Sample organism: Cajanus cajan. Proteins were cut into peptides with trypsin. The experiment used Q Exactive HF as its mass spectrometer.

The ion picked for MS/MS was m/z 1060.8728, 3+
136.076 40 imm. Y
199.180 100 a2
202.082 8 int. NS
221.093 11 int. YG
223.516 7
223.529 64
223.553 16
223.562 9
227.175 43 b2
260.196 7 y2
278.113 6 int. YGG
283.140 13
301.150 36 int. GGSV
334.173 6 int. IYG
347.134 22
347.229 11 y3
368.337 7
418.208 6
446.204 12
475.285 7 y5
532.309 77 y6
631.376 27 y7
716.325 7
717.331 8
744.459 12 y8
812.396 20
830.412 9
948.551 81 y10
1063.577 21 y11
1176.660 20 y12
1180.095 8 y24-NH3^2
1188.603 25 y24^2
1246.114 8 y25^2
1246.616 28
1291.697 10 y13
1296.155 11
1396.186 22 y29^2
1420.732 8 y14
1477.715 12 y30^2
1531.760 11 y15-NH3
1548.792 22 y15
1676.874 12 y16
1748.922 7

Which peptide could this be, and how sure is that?
IIYGGSVN(deam)GGNSAELAKQEDIDGFLVGGASLK - 0.95